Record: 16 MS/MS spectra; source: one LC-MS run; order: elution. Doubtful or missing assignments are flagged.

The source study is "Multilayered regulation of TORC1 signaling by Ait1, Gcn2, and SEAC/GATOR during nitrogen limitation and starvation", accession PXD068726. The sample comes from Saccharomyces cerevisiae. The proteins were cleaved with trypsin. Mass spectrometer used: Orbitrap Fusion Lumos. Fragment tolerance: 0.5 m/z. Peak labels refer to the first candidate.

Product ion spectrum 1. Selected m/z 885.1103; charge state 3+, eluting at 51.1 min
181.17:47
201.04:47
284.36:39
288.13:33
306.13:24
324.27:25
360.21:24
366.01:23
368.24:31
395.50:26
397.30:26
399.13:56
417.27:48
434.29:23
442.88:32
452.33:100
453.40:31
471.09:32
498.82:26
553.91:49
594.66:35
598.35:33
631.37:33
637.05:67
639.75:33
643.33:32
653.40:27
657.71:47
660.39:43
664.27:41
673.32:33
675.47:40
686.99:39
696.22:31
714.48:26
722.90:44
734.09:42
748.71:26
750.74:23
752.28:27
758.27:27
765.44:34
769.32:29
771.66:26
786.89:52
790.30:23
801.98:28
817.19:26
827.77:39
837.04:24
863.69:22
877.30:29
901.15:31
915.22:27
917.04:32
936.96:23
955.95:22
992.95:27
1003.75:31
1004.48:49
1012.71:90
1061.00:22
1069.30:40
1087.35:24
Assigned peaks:
- 452.33: y4
- 1012.71: y17++
- 417.27: b4
- 1069.30: y18++
- 284.36: y2
- 765.44: y7
- 288.13: b3
- 453.40: y4 isotope
- 752.28: b13++
- 434.29: y4-H2O
Proposed peptide: ESAEVLPQQQQQHQQQNQAPAHK selected as M+1
Confidence in the match: 0.90
Formula: C110H174N38O39
Order not shown by the fragments: E1-A3, P7-H13, N17-A19, P20-A21, H22-K23

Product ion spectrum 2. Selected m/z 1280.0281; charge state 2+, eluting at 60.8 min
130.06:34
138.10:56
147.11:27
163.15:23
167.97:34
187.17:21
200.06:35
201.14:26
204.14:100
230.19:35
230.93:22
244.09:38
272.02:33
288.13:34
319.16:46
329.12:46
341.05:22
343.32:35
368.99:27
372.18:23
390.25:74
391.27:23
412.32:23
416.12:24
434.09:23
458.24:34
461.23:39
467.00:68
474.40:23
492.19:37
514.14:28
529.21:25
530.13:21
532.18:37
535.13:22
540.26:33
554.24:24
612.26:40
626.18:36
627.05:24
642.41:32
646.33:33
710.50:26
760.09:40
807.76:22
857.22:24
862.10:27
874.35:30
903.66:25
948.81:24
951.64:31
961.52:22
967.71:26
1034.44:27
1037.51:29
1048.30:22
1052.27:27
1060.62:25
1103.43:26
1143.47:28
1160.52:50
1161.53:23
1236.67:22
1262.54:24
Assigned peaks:
- 390.25: y4
- 1160.52: y12
- 319.16: y3
- 612.26: b7-H2O
- 760.09: y8
- 461.23: y5
- 244.09: a3
- 532.18: y6
- 343.32: b4
- 646.33: y7
- 272.02: b3
- 874.35: y9
- 1143.47: y12-NH3
- 147.11: y1
- 1103.43: y11
- 529.21: b6
- 391.27: y4 isotope
- 372.18: a5 or y4-H2O
- 1161.53: y12 isotope
Proposed peptide: AAEAGETGAATS[+79.9663]ATEGDNNNNAAAGDK selected as M+1
Confidence in the match: 0.35
Other candidates: AAEAGETGAATSAT[+79.9663]EGDNNNNAAAGDK selected as M+1 (confidence 0.25); AAEAGETGAAT[+79.9663]SATEGDNNNNAAAGDK selected as M+1 (confidence 0.20); AAEAGET[+79.9663]GAATSATEGDNNNNAAAGDK selected as M+1 (confidence 0.20)

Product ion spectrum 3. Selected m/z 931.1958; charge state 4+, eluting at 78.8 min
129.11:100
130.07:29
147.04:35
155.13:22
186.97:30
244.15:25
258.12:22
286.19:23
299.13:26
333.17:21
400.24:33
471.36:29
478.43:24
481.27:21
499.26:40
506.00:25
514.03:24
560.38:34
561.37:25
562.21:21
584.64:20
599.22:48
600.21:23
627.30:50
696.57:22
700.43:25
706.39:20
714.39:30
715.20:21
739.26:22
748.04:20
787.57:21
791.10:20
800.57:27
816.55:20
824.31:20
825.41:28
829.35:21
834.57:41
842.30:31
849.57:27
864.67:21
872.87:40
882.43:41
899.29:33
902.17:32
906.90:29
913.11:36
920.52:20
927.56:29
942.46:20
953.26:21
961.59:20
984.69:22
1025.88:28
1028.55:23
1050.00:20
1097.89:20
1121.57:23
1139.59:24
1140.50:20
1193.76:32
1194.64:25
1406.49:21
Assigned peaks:
- 129.11: y1-H2O
- 627.30: b6
- 599.22: y5
- 834.57: b16++
- 499.26: b5
- 147.04: y1
- 842.30: y7
- 714.39: y6
- 471.36: y8++ or a5
- 927.56: b18++ or b27+++
- 825.41: y7-NH3 or b16-H2O++
- 299.13: b3
- 1139.59: b11
- 1028.55: y9
- 1121.57: b11-H2O
- 600.21: y5 isotope
- 481.27: b5-H2O
- 333.17: y3
- 824.31: y7-H2O
- 706.39: b7-H2O
Proposed peptide: KVAAEQPSTLNAESIKGEDS[+79.9663]GSADVQSVQDHESVK selected as M+1
Confidence in the match: 0.35
Other candidates: KVAAEQPSTLNAESIKGEDSGS[+79.9663]ADVQSVQDHESVK selected as M+1 (confidence 0.30); KVAAEQPSTLNAESIKGEDSGSADVQS[+79.9663]VQDHESVK selected as M+1 (confidence 0.20)

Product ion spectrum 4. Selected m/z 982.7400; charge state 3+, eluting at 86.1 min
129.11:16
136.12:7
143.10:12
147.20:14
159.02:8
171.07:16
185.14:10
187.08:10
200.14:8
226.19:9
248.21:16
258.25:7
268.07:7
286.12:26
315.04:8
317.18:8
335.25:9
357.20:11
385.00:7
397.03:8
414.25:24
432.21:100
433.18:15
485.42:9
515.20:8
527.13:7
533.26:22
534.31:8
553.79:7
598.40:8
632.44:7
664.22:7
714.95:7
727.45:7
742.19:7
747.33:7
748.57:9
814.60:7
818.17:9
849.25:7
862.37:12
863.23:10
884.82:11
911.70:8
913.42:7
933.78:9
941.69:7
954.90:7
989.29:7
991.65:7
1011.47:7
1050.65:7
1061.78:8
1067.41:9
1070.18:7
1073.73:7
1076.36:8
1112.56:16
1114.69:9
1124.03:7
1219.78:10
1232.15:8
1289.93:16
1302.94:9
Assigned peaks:
- 432.21: y4
- 286.12: b3
- 414.25: y4-H2O
- 533.26: y5
- 248.21: y2
- 1112.56: b10
- 171.07: b2
- 129.11: y1-H2O
- 433.18: y4 isotope
- 147.20: y1
- 143.10: a2
- 862.37: y8
- 357.20: b4
- 335.25: y3
- 317.18: y3-H2O
- 515.20: y5-H2O
- 598.40: b6
- 534.31: y5 isotope
- 136.12: Imm-Y
- 1011.47: b9
- 1050.65: b18-H3PO4++
- 268.07: b3-H2O
- 747.33: y7
- 632.44: y6
Proposed peptide: VADAQIQRETYDS[+79.9663]NES[+79.9663]DDDVTPSTK selected as M+2
Confidence in the match: 0.55
Other candidates: VADAQIQRETY[+79.9663]DSNES[+79.9663]DDDVTPSTK selected as M+2 (confidence 0.20); VADAQIQRETY[+79.9663]DS[+79.9663]NESDDDVTPSTK selected as M+2 (confidence 0.15)

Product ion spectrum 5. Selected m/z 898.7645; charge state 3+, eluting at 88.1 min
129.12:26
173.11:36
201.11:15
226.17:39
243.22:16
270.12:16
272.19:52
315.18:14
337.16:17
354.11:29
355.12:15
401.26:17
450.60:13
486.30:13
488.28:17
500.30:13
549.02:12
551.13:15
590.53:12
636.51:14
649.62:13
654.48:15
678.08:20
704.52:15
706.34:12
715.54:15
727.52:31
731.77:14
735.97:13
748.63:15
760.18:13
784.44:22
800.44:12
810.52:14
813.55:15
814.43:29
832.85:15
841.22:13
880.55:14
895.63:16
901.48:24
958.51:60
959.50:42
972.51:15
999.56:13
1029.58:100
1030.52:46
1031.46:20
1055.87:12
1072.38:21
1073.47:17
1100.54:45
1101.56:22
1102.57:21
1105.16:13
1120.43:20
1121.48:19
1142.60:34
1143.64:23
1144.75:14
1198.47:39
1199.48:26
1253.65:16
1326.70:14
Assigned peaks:
- 1029.58: y10
- 958.51: y9
- 272.19: y2
- 1030.52: y10 isotope
- 1100.54: b10-H3PO4
- 959.50: y9 isotope
- 1198.47: b10
- 173.11: a2
- 1142.60: y11
- 727.52: y6
- 814.43: y7
- 1199.48: b10 isotope
- 901.48: y8
- 1143.64: y11 isotope
- 1101.56: b10-H3PO4 isotope
- 401.26: y3
- 1253.65: y12-NH3
- 270.12: b3-H2O
- 972.51: b9-H3PO4
- 832.85: b14++
- 201.11: b2
- 748.63: y14++
- 486.30: b5-H3PO4
- 500.30: y4
- 1055.87: y19++
Proposed peptide: SISS[+79.9663]ENSREQPQQIAGSSNLVEPR selected as M+1
Confidence in the match: 0.45
Other candidates: SIS[+79.9663]SENSREQPQQIAGSSNLVEPR selected as M+1 (confidence 0.40); S[+79.9663]ISSENSREQPQQIAGSSNLVEPR selected as M+1 (confidence 0.05)

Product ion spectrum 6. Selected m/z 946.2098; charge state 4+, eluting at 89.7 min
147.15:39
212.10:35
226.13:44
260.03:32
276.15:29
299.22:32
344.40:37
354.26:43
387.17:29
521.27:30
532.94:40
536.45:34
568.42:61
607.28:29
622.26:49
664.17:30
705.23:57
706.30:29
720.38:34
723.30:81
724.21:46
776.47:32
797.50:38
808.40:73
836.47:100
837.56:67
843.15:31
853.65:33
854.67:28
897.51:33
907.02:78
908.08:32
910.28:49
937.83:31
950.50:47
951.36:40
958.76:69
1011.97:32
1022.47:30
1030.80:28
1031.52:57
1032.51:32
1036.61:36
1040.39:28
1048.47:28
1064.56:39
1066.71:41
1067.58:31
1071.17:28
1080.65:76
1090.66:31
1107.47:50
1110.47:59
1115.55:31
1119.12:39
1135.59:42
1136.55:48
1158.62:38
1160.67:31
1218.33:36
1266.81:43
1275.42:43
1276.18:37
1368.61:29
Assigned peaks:
- 836.47: b7
- 723.30: b6
- 907.02: y27+++ or y16++
- 837.56: b7 isotope
- 568.42: b10++
- 622.26: b5
- 950.50: b8
- 724.21: b6 isotope
- 1266.81: y25++
- 1135.59: b10
- 532.94: b9++
- 147.15: y1
- 1064.56: b9
- 536.45: y4
- 720.38: y20+++
- 1090.66: y9
- 1115.55: y21++
- 521.27: b4
- 1040.39: b31+++ or b22-H2O++
- 1071.17: y20-H2O++
- 1048.47: y31-H2O+++ or y31-NH3+++
Proposed peptide: RYSNTTINNAN[+0.9840]GGTSAGSTTGAALS[+79.9663]RSPSNQQYLLK
Confidence in the match: 0.40
Other candidates: RYSNTTINNANGGTSAGSTTGAALSRS[+79.9663]PSNQQYLLK selected as M+1 (confidence 0.30); RYSNTTINNANGGTSAGSTTGAALS[+79.9663]RSPSNQQYLLK selected as M+1 (confidence 0.10)

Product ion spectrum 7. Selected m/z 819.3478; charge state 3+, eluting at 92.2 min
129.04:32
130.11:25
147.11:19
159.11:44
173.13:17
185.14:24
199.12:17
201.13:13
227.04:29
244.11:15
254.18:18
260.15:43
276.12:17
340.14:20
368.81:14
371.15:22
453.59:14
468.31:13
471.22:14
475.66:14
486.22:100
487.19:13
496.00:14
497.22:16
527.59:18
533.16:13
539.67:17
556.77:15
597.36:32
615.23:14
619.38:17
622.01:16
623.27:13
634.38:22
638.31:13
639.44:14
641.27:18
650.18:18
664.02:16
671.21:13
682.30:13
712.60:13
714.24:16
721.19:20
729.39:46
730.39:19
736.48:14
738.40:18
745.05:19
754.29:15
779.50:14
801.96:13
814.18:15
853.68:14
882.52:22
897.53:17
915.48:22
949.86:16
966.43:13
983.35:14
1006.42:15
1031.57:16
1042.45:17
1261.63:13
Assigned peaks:
- 486.22: y4
- 729.39: y6
- 159.11: Imm-W
- 260.15: y2
- 129.04: y1-H2O
- 597.36: y5-H2O
- 915.48: y7
- 340.14: a3
- 730.39: y6 isotope
- 147.11: y1
- 173.13: a2
- 754.29: b7-H3PO4
- 615.23: y5
- 639.44: b6-H3PO4
- 736.48: y12-H2O++
- 201.13: b2
- 966.43: b8 or y16++
- 468.31: y4-H2O
- 623.27: b5
- 487.19: y4 isotope
Proposed peptide: ISS[+79.9663]RVNDNNDDDDWNEPELK selected as M+1
Confidence in the match: 0.80
Other candidates: IS[+79.9663]SRVNDNNDDDDWNEPELK selected as M+1 (confidence 0.15)

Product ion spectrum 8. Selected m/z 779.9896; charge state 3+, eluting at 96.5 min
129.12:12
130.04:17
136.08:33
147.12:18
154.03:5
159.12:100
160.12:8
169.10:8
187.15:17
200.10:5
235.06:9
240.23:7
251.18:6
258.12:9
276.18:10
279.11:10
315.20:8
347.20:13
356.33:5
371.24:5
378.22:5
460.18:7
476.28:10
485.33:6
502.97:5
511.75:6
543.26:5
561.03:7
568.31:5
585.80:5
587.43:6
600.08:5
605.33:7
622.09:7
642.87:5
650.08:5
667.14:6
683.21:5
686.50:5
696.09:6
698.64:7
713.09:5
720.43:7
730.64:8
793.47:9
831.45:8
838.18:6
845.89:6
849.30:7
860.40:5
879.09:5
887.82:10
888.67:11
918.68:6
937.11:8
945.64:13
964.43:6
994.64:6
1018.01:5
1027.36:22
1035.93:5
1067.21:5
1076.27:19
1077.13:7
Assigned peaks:
- 159.12: a2
- 136.08: Imm-Y
- 1076.27: y17++
- 147.12: y1
- 187.15: b2
- 945.64: y16-H3PO4++
- 347.20: y3
- 129.12: y1-H2O
- 276.18: y2
- 887.82: y14++ or y15-H3PO4++
- 476.28: y4
- 258.12: y2-H2O
- 937.11: y15++
- 169.10: b2-H2O
- 605.33: y5
- 720.43: y6
- 849.30: y7
- 964.43: y8
- 696.09: b12-H3PO4++
- 994.64: y16++
Proposed peptide: SVYDVLRT[+79.9663]EDDDEDEEAEK selected as M+1
Confidence in the match: 0.98
Formula: C92H142N23O46P
Order not shown by the fragments: S1-V2, V5-D11

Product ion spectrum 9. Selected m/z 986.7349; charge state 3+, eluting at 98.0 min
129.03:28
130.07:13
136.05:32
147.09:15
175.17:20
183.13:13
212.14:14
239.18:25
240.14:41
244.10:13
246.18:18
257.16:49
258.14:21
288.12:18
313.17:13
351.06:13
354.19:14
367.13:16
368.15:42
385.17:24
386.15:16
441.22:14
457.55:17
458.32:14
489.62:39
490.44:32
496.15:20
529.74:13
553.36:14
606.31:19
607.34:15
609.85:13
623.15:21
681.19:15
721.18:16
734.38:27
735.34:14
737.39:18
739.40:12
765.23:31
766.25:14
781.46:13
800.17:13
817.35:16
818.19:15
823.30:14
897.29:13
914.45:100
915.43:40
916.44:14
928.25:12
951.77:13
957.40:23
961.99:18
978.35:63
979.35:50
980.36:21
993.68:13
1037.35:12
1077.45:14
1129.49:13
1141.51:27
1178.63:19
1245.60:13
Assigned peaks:
- 978.35: y8
- 368.15: y6++
- 489.62: y8++
- 136.05: Imm-Y
- 734.38: y6
- 1141.51: y9
- 957.40: b8-H3PO4
- 175.17: y1
- 606.31: y5
- 288.12: y2
- 681.19: b6-H3PO4
- 735.34: y6 isotope
- 441.22: y7++
- 1129.49: b10-H3PO4
- 529.74: b9-H3PO4++
- 1037.35: b8-H2O
Proposed peptide: S[+79.9663]DEEHTFETADAGSSATYPM[+15.9949]QC[+57.0215]SALR selected as M+1
Confidence in the match: 0.75
Other candidates: SDEEHT[+79.9663]FETADAGSSATYPM[+15.9949]QC[+57.0215]SALR selected as M+1 (confidence 0.20)

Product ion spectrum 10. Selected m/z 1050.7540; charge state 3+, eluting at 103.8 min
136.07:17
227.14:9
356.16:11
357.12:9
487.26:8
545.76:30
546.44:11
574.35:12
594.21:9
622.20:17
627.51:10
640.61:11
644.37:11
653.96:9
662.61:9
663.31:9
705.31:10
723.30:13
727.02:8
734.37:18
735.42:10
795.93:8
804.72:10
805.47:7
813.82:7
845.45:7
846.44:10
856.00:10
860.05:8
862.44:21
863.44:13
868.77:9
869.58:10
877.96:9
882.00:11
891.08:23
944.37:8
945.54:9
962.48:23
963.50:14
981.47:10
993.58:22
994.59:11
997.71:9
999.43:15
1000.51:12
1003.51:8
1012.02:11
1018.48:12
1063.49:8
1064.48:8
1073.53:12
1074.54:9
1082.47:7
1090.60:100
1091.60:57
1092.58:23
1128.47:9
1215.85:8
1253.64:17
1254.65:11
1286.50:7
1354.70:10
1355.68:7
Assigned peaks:
- 1090.60: y9
- 1091.60: y9 isotope
- 545.76: y9++
- 993.58: y8
- 862.44: y7
- 734.37: y6
- 136.07: Imm-Y
- 1253.64: y10
- 863.44: y7 isotope
- 1073.53: y9-NH3
- 574.35: y5
- 1254.65: y10 isotope
- 994.59: y8 isotope
- 981.47: b18-H3PO4++
- 1354.70: y11
- 627.51: y10++
- 735.42: y6 isotope
- 1074.54: y9-NH3 isotope
- 868.77: y15++
- 997.71: y18++
- 487.26: y4
- 1063.49: y20-H3PO4++
- 860.05: y15-H2O++
- 813.82: b15-H3PO4++
- 845.45: y7-NH3
- 1355.68: y11 isotope
Proposed peptide: S[+79.9663]DEEHTFETADAGSS[+79.9663]ATYPMQC[+57.0215]SALRK selected as M+1
Confidence in the match: 0.25
Other candidates: S[+79.9663]DEEHTFETADAGS[+79.9663]SATYPMQC[+57.0215]SALRK selected as M+1 (confidence 0.15); S[+79.9663]DEEHTFET[+79.9663]ADAGSSATYPMQC[+57.0215]SALRK selected as M+1 (confidence 0.15); SDEEHTFETADAGS[+79.9663]S[+79.9663]ATYPMQC[+57.0215]SALRK selected as M+1 (confidence 0.10)

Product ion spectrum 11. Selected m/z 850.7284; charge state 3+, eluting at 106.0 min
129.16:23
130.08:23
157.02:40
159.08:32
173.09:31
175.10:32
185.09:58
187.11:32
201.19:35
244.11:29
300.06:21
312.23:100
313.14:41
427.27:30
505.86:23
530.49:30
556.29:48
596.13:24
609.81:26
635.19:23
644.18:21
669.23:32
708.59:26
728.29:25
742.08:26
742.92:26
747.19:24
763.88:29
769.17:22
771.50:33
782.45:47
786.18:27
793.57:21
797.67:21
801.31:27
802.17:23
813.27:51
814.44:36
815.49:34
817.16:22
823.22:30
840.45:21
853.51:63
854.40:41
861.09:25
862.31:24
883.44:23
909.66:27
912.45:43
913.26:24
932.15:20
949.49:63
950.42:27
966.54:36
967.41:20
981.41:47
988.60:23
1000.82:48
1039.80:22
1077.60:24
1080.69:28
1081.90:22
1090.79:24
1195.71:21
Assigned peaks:
- 312.23: y2
- 853.51: y7
- 813.27: b7
- 556.29: y4
- 981.41: b9-H2O
- 782.45: y6
- 912.45: b8
- 854.40: y7 isotope
- 966.54: y8
- 669.23: y5
- 175.10: y1
- 427.27: y3
- 913.26: b8 isotope
- 1195.71: y10
- 840.45: b15-H2O++
- 967.41: y8 isotope
Proposed peptide: S[+79.9663]RSTDDAVSLQDNN[+0.9840]LALLEDHR
Confidence in the match: 0.45
Other candidates: S[+79.9663]RSTDDAVSLQDN[+0.9840]NLALLEDHR (confidence 0.40)

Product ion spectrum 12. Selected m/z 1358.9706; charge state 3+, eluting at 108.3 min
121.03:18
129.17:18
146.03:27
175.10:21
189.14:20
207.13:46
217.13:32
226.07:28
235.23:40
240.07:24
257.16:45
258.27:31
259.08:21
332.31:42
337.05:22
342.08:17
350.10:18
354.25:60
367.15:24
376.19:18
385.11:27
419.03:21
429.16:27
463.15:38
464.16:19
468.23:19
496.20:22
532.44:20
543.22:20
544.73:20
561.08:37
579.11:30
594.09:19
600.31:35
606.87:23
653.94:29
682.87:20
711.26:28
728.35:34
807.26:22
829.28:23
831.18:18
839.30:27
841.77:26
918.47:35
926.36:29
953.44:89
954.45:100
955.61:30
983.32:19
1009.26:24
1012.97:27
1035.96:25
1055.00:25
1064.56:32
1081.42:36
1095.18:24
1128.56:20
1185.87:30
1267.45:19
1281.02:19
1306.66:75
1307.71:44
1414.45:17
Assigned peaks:
- 953.44: y8
- 1306.66: y11
- 354.25: a3
- 207.13: a2
- 257.16: y2-H2O
- 1307.71: y11 isotope
- 235.23: b2 or b4++
- 463.15: y4
- 1081.42: y18++ or y9
- 600.31: y5
- 728.35: y6
- 217.13: b2-H2O
- 1064.56: b19++
- 653.94: y11++
- 711.26: y6-NH3
- 839.30: y7-NH3
- 1128.56: b20++
- 376.19: y3
- 129.17: y1-H2O or y2-H2O++
Proposed peptide: FSFSDPFSNDSPLSQQQSQQQQQQPQQPQQHSTQK selected as M+1
Confidence in the match: 0.85
Formula: C172H257N53O63
Order not shown by the fragments: F1-Q19, P25-Q27, P28-Q29, T33-K35

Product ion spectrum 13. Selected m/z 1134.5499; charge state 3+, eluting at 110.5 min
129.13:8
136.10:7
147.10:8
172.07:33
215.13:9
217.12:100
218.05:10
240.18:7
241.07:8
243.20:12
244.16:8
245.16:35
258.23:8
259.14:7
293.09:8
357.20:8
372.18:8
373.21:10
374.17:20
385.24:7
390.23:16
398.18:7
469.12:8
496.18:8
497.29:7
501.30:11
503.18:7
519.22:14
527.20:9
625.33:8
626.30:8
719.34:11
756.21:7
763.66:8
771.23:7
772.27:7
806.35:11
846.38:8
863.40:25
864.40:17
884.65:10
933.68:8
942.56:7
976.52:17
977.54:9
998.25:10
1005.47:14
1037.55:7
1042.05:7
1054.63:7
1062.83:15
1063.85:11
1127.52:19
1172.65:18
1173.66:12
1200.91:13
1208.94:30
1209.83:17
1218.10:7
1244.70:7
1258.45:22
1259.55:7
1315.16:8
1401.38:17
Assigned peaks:
- 217.12: a2
- 245.16: b2
- 863.40: y8
- 374.17: b3
- 1172.65: y11
- 864.40: y8 isotope
- 976.52: y9
- 390.23: y3
- 1062.83: y19-H3PO4++
- 519.22: y4
- 1173.66: y11 isotope
- 806.35: y7
- 501.30: y4-H2O
- 719.34: y6
- 884.65: y16-H3PO4++
- 373.21: y3-NH3
- 977.54: y9 isotope
- 258.23: y2-H2O
- 933.68: y16++
- 1315.16: y23-H3PO4++
- 763.66: y14-H3PO4++
- 846.38: y8-NH3
- 147.10: y1
- 129.13: y1-H2O
- 372.18: y3-H2O
- 503.18: b4
- 771.23: b7-NH3
- 136.10: Imm-Y
Proposed peptide: MLEEGNNVYEIQDLEKRS[+79.9663]PVIGSSLENEK selected as M+1
Confidence in the match: 0.95
Formula: C141H231N38O55PS
Order not shown by the fragments: M1-L2, G5-D13, L14-S18, P19-V20, S24-L25, N27-E28

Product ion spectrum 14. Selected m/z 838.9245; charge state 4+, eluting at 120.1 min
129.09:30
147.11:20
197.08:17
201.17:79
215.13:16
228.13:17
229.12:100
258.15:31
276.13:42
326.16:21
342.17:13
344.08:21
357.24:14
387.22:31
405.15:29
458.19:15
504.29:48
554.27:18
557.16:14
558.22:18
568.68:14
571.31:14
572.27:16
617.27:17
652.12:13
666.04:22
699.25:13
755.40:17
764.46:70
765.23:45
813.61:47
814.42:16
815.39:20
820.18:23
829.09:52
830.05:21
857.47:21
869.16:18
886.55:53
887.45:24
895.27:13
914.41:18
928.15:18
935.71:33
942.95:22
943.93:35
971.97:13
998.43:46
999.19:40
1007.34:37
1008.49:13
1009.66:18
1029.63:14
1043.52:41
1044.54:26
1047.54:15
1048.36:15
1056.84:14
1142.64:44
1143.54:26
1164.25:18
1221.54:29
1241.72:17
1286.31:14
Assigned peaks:
- 229.12: b2
- 201.17: a2
- 764.46: y13-H3PO4++ or y19-H2O+++
- 886.55: y15-H3PO4++
- 829.09: y14-H3PO4++
- 504.29: y4
- 1142.64: b10
- 276.13: y2
- 1043.52: b9
- 935.71: y15++
- 258.15: y2-H2O
- 387.22: y3-H2O
- 129.09: y1-H2O
- 405.15: y3
- 1143.54: b10 isotope
- 1044.54: b9 isotope
- 942.95: y16-H3PO4++
- 147.11: y1
- 554.27: b5-H2O
- 1241.72: b11
- 617.27: y5
- 572.27: b5
- 342.17: b3
Proposed peptide: VELTEIKDDVVQLDEPQFS[+79.9663]RNQAIVEEK selected as M+1
Confidence in the match: 0.98
Formula: C142H232N37O54P
Order not shown by the fragments: V1-E2, T4-E5, I6-D9, Q12-L13, D14-A23

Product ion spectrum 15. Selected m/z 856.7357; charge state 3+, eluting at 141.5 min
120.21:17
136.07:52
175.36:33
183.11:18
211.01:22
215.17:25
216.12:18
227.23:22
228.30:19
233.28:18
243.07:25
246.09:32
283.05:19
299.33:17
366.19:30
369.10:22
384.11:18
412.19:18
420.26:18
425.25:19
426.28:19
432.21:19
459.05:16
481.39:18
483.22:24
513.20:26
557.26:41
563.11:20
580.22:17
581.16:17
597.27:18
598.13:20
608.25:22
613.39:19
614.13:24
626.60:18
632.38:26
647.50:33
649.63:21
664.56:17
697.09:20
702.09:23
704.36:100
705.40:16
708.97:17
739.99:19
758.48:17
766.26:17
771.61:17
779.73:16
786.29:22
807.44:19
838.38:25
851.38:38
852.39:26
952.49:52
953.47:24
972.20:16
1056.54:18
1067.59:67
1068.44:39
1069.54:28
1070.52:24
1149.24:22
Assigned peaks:
- 704.36: y7
- 1067.59: y10
- 952.49: y9
- 136.07: Imm-Y
- 1068.44: y10 isotope
- 851.38: y8
- 647.50: y6
- 175.36: y1
- 246.09: y2
- 366.19: b3
- 852.39: y8 isotope
- 953.47: y9 isotope
- 702.09: b14-H3PO4++
- 426.28: y8++
- 807.44: b7
- 432.21: y4
- 739.99: y15-H3PO4++
- 120.21: Imm-F
- 705.40: y7 isotope
Proposed peptide: YSDLNTLLAT[+79.9663]GTGIDTFGNTGEAR selected as M+1
Confidence in the match: 0.35
Other candidates: YSDLNTLLATGT[+79.9663]GIDTFGNTGEAR selected as M+1 (confidence 0.35); YSDLNT[+79.9663]LLATGTGIDTFGNTGEAR selected as M+1 (confidence 0.10)

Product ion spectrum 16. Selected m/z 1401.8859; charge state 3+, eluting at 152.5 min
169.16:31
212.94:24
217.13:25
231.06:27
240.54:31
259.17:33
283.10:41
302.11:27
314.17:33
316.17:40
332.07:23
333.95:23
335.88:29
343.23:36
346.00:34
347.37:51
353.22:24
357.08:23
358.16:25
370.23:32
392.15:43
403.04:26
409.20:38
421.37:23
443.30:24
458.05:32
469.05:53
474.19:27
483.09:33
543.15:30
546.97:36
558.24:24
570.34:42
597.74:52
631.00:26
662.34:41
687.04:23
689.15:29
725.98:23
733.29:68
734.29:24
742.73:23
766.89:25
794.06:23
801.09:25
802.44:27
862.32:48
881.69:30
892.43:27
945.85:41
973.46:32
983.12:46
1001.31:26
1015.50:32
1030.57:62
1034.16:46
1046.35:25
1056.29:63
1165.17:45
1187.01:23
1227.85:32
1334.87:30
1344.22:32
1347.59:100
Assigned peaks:
- 1347.59: y13-H3PO4
- 733.29: y7
- 347.37: y3
- 862.32: y8
- 662.34: y6
- 316.17: b3
- 734.29: y7 isotope
Proposed peptide: ADEFDSFPAASAAAAEEEEDDDVDLFGS[+79.9663]DDEEADAEAEK selected as M+1
Confidence in the match: 0.55